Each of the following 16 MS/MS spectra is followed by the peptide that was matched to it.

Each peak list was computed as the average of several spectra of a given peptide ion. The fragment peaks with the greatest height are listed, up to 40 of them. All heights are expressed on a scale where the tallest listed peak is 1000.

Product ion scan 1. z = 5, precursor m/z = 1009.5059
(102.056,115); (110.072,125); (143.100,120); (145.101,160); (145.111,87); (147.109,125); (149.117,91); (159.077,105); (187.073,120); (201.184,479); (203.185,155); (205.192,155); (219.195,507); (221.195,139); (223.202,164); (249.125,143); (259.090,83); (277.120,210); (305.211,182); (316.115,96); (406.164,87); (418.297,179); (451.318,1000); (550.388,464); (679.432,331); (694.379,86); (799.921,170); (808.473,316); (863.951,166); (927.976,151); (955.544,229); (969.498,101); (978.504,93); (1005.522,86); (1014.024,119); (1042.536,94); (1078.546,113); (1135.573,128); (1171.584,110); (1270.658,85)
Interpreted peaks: 102.06 [E immonium] | 110.07 [H immonium] | 159.08 [int. AS] | 187.07 [int. AD] | 249.13 [int. EF-CO] | 259.09 [int. EE] | 277.12 [int. EF] | 305.21 [whole tag] | 316.12 [int. DAE] | 406.16 [int. EFE] | 418.30 [b1] | 451.32 [y1] | 550.39 [y2] | 679.43 [y3] | 694.38 [b3] | 799.92 [b11 2+] | 808.47 [y4] | 863.95 [b12 2+] | 927.98 [b13 2+] | 955.54 [y5] | 969.50 [b14-H2O 2+] | 978.50 [b14 2+] | 1005.52 [b15-NH3 2+] | 1014.02 [b15 2+] | 1042.54 [b16 2+] | 1135.57 [b18 2+] | 1270.66 [y8]
Top hit: (itraq8)-LM(ox)EIAQQQHAQQQTAGADASANNAK(itraq8)DDDVVDAEFEEVK(itraq8)
ID confidence: 90%
Bond coverage: 15 of 37; Stretches of unproven order: M2-E3, I4-Q11, A17-D18, A19-V30, D31-E33

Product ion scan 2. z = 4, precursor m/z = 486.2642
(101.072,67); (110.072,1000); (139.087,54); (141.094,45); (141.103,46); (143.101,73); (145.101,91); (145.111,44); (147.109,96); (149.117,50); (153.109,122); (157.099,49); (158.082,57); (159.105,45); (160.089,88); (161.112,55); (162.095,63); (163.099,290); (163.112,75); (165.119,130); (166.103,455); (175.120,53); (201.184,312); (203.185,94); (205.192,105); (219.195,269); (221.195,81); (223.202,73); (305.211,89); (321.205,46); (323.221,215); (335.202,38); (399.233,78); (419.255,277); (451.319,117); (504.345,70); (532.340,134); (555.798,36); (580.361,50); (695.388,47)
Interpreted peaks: 101.07 [Q immonium] | 110.07 [H immonium] | 305.21 [whole tag] | 335.20 [b3 2+] | 399.23 [b4 2+] | 419.26 [b1] | 451.32 [y1] | 504.35 [a2] | 532.34 [b2] | 555.80 [b7 2+] | 580.36 [y2] | 695.39 [y3]
Top hit: (itraq8)-NLHQAQNHDEK(itraq8)
ID confidence: 99%
Bond coverage: 8 of 10; Stretches of unproven order: A5-N7

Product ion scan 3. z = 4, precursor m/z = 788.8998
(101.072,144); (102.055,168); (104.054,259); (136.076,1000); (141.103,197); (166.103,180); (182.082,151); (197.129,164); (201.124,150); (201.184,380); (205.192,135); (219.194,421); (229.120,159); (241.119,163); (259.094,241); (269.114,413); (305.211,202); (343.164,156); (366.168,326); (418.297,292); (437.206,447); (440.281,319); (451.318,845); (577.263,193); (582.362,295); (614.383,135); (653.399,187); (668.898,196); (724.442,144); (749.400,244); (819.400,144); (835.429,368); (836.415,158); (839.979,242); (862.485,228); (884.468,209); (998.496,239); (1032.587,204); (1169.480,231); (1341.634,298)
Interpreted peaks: 101.07 [Q immonium] | 102.06 [E immonium] | 104.05 [M immonium] | 136.08 [Y immonium] | 305.21 [whole tag] | 418.30 [b1] | 451.32 [y1] | 582.36 [y2] | 653.40 [y3] | 724.44 [y4] | 835.43 [b4] | 884.47 [y5] | 998.50 [b5] | 1341.63 [b8]
Top hit: (itraq8)-LC(cam)QEYLDDIITVDSDAIC(cam)AAMK(itraq8)
ID confidence: 90%
Bond coverage: 9 of 21; Stretches of unproven order: C2-E4, L6-D8, I9-I17

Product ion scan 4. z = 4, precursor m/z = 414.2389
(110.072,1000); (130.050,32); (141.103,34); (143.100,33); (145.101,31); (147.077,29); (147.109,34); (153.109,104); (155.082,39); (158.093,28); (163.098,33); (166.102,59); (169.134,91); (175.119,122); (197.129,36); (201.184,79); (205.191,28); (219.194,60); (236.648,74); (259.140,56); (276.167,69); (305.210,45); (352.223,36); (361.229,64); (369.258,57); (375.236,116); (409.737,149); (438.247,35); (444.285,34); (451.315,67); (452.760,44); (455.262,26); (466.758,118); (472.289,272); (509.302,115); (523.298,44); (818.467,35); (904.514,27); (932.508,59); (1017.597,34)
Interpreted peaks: 110.07 [H immonium] | 158.09 [y1-NH3] | 169.13 [int. PV-CO] | 175.12 [y1] | 197.13 [int. PV] | 236.65 [y4 2+] | 259.14 [y2-NH3] | 276.17 [y2] | 305.21 [whole tag] | 352.22 [b3 2+] | 375.24 [y3] | 409.74 [b4 2+] | 438.25 [b5 2+] | 455.26 [y4-NH3] | 466.76 [b6 2+] | 472.29 [y4] | 523.30 [b7 2+] | 818.47 [b4] | 904.51 [a6] | 932.51 [b6]
Top hit: (itraq8)-RIEN(deam)GGLHPVTR
ID confidence: 99%
Bond coverage: 9 of 11; Stretches of unproven order: R1-E3

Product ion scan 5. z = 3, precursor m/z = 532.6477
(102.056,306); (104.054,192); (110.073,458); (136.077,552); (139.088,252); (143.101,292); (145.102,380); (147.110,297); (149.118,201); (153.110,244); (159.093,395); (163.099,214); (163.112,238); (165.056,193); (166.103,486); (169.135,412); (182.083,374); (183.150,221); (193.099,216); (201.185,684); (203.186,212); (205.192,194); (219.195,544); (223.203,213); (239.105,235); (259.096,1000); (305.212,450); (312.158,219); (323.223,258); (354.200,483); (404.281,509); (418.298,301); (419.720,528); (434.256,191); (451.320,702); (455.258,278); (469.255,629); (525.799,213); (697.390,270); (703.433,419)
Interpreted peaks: 102.06 [E immonium] | 104.05 [M immonium] | 305.21 [whole tag] | 404.28 [b1] | 451.32 [y1] | 697.39 [y3] | 703.43 [b4]
Top hit: (itraq8)-VLGEPVDMK(itraq8)
ID confidence: 90%
Bond coverage: 4 of 8; Stretches of unproven order: L2-E4, P5-V6, D7-M8

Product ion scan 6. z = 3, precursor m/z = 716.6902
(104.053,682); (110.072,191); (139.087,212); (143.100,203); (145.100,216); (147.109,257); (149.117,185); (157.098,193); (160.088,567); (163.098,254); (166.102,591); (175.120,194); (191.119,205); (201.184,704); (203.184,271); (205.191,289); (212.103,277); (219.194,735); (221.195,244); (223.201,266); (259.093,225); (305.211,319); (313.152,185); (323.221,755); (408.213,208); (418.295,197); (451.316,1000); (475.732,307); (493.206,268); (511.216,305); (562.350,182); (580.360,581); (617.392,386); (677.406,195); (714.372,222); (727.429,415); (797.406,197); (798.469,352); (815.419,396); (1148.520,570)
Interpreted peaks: 104.05 [M immonium] | 305.21 [whole tag] | 313.15 [int. PNT] | 451.32 [y1] | 562.35 [y2-H2O] | 580.36 [y2] | 714.37 [b4] | 727.43 [y3] | 797.41 [b5-H2O] | 798.47 [y4] | 815.42 [b5] | 1148.52 [b8]
Top hit: (itraq8)-Q(pyro)SPNTMSDMAAFEK(itraq8)
ID confidence: 99%
Bond coverage: 7 of 13; Stretches of unproven order: Q1-N4, M6-D8, M9-A10

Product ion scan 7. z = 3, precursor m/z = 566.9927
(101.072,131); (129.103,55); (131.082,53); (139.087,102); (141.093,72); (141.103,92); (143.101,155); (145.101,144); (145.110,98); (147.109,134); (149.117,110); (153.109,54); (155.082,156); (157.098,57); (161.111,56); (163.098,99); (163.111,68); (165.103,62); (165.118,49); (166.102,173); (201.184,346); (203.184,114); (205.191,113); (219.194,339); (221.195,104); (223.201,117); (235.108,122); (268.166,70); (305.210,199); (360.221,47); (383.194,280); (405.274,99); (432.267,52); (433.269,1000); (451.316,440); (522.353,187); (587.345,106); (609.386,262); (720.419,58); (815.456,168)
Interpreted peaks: 101.07 [Q immonium] | 268.17 [int. PGL] | 305.21 [whole tag] | 360.22 [y4-H2O 2+] | 383.19 [int. PGLD] | 405.27 [a1] | 433.27 [b1] | 451.32 [y1] | 522.35 [y2] | 587.35 [b3] | 609.39 [y3] | 720.42 [y4-NH3] | 815.46 [b5]
Top hit: (itraq8)-QPGLDFQSAK(itraq8)
ID confidence: 99%
Bond coverage: 6 of 9; Stretches of unproven order: P2-G3, L4-D5, F6-Q7

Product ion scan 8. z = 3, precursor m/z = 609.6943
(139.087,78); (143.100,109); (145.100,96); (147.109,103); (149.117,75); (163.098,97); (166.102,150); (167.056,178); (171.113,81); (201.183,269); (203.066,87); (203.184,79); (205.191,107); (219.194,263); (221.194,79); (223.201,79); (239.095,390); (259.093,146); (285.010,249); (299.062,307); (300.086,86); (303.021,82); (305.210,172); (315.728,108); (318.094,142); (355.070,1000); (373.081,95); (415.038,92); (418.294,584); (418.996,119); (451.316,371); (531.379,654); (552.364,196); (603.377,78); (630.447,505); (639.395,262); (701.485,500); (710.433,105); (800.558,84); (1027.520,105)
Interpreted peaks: 171.11 [int. VA] | 203.07 [int. N(deam)S] | 300.09 [int. N(deam)SD-H2O] | 305.21 [whole tag] | 318.09 [int. N(deam)SD] | 418.29 [b1] | 451.32 [y1] | 531.38 [b2] | 552.36 [y2] | 630.45 [b3] | 639.40 [y3] | 701.49 [b4] | 710.43 [y4] | 800.56 [b5] | 1027.52 [y7]
Top hit: (itraq8)-LIVAVN(deam)SDASTK(itraq8)
ID confidence: 99%
Bond coverage: 9 of 11; Stretches of unproven order: N6-D8

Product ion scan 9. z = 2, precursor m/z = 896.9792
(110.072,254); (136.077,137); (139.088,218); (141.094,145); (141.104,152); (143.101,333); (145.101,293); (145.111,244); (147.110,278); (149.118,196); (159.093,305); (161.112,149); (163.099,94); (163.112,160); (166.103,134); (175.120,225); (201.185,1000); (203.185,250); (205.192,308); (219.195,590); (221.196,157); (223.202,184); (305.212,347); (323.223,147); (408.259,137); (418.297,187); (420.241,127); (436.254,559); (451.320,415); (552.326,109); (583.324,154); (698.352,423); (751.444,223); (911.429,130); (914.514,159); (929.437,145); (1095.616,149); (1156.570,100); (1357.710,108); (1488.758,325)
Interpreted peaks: 159.09 [W immonium] | 305.21 [whole tag] | 408.26 [a1] | 436.25 [b1] | 451.32 [y1] | 583.32 [b2] | 698.35 [b3] | 751.44 [y4] | 911.43 [b6-H2O] | 929.44 [b6] | 1095.62 [y8] | 1156.57 [b9] | 1357.71 [y10]
Top hit: (itraq8)-MFDGSSIGGWK(itraq8)
ID confidence: 99%
Bond coverage: 7 of 10; Stretches of unproven order: G4-S6

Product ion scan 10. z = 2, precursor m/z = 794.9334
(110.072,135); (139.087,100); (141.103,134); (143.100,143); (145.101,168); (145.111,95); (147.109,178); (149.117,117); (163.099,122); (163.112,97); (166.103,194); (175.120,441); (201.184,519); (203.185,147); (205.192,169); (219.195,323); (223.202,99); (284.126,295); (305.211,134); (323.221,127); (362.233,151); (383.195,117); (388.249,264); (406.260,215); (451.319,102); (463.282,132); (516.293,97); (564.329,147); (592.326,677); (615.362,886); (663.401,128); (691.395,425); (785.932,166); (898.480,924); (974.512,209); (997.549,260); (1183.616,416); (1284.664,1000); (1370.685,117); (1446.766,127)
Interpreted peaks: 175.12 [y1] | 284.13 [int. PAD] | 305.21 [whole tag] | 383.20 [int. GEVP] | 406.26 [b1] | 463.28 [b2] | 516.29 [y5] | 564.33 [a3] | 592.33 [b3] | 615.36 [y6] | 663.40 [a4] | 691.40 [b4] | 785.93 [parent-H2O 2+] | 898.48 [y9] | 974.51 [b7] | 997.55 [y10] | 1183.62 [y12]
Top hit: (itraq8)-TGEVPADVAAQAR
ID confidence: 99%
Bond coverage: 7 of 12; Stretches of unproven order: P5-D7, A9-A12

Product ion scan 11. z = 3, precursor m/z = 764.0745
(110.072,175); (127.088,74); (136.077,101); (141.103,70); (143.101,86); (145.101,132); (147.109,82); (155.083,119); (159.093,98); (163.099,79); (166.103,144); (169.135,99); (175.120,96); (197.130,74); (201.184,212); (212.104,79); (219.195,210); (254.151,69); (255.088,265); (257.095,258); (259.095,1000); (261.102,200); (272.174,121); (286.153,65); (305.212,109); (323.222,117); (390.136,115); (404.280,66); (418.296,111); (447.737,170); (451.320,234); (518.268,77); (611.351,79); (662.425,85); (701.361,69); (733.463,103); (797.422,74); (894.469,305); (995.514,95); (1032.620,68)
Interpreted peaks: 175.12 [y1] | 272.17 [y2] | 305.21 [whole tag] | 418.30 [b1] | 662.43 [b3] | 701.36 [y6] | 733.46 [b4] | 1032.62 [b7]
Top hit: (itraq8)-LLMAIGEPVM(ox)VDTAQEPR
ID confidence: 90%
Bond coverage: 7 of 17; Stretches of unproven order: L2-M3, I5-E7, P8-D12, T13-E16

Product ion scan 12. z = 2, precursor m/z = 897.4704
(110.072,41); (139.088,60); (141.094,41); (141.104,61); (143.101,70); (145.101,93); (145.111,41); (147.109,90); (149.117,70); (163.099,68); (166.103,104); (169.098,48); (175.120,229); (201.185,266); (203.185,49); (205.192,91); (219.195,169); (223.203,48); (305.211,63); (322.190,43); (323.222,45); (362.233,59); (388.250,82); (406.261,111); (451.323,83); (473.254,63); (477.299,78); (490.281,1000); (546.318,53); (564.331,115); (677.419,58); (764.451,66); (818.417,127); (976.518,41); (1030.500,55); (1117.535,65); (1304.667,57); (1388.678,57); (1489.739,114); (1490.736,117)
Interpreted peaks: 141.10 [int. PA-CO] | 169.10 [int. PA] | 175.12 [y1] | 305.21 [whole tag] | 322.19 [y2] | 406.26 [b1] | 473.25 [y4-NH3] | 477.30 [b2] | 490.28 [y4] | 546.32 [b3-H2O] | 564.33 [b3] | 677.42 [b4] | 764.45 [b5] | 818.42 [y7] | 976.52 [b7] | 1030.50 [y9] | 1117.54 [y10] | 1304.67 [b10] | 1388.68 [y13]
Top hit: (itraq8)-TASISPDVNDPAFR
ID confidence: 99%
Bond coverage: 9 of 13; Stretches of unproven order: P6-D7, V8-D10, P11-A12

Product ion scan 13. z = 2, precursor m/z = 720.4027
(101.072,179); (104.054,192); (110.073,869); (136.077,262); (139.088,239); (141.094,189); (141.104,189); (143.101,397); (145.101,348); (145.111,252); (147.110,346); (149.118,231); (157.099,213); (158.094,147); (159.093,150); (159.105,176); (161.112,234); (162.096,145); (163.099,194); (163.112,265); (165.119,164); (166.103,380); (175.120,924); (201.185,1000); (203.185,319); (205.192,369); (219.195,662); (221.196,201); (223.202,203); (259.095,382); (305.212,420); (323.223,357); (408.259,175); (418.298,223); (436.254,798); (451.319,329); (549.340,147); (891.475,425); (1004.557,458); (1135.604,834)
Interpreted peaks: 104.05 [M immonium] | 158.09 [y1-NH3] | 175.12 [y1] | 305.21 [whole tag] | 408.26 [a1] | 436.25 [b1] | 549.34 [b2] | 891.48 [y9] | 1004.56 [y10]
Top hit: (itraq8)-MIGDGVAFAVR
ID confidence: 90%
Bond coverage: 3 of 10; Stretches of unproven order: G3-V10

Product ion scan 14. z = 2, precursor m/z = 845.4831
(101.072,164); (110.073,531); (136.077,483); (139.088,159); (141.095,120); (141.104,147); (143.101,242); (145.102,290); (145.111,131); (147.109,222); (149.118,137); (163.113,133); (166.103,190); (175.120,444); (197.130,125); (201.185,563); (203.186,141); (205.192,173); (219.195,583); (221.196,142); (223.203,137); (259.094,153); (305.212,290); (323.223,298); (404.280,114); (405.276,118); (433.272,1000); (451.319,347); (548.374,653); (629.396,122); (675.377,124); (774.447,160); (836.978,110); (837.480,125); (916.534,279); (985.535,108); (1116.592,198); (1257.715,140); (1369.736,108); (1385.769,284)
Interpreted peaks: 101.07 [Q immonium] | 175.12 [y1] | 305.21 [whole tag] | 405.28 [a1] | 433.27 [b1] | 675.38 [b3] | 774.45 [b4] | 836.98 [parent-NH3 2+] | 837.48 [parent-NH3 2+ isotope] | 916.53 [y8] | 1257.72 [y11]
Top hit: (itraq8)-QQNVPVFLLGDR
ID confidence: 90%
Bond coverage: 4 of 11; Stretches of unproven order: Q2-N3, P5-D11

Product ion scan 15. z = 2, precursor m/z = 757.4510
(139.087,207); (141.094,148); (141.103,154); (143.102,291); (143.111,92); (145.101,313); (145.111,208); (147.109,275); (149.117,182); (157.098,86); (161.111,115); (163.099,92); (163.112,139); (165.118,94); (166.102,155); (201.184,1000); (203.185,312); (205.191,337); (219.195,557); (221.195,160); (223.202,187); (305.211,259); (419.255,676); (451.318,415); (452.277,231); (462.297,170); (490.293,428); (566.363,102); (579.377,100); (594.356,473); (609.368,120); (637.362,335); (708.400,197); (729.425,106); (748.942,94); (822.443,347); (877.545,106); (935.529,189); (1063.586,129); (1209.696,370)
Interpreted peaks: 305.21 [whole tag] | 419.26 [b1] | 451.32 [y1] | 462.30 [a2] | 490.29 [b2] | 579.38 [y2] | 609.37 [a3] | 637.36 [b3] | 708.40 [b4] | 748.94 [parent-NH3 2+] | 822.44 [b5] | 877.55 [y5] | 935.53 [b6] | 1063.59 [b7]
Top hit: (itraq8)-NAFANLQK(itraq8)
ID confidence: 99%
Bond coverage: 7 of 7; Stretches of unproven order: none

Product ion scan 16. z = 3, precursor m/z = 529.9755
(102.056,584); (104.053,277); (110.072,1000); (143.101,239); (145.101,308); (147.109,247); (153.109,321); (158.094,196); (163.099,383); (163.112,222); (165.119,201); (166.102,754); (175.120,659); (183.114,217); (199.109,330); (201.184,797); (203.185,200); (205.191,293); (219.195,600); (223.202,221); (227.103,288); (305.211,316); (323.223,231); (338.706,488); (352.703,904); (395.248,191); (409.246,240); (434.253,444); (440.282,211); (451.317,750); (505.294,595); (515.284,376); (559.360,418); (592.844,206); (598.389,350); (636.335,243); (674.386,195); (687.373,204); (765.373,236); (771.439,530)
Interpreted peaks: 102.06 [E immonium] | 158.09 [y1-NH3] | 175.12 [y1] | 305.21 [whole tag] | 352.70 [b3 2+] | 409.25 [b4 2+] | 434.25 [y8-NH3 2+] | 515.28 [b6 2+] | 559.36 [y5] | 674.39 [y6] | 687.37 [b3-NH3] | 771.44 [y7]
Top hit: (itraq8)-RNELPDTLGLR
ID confidence: 99%
Bond coverage: 5 of 10; Stretches of unproven order: R1-E3, T7-L10

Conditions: Taxon: Escherichia coli. Fragmentation by HCD.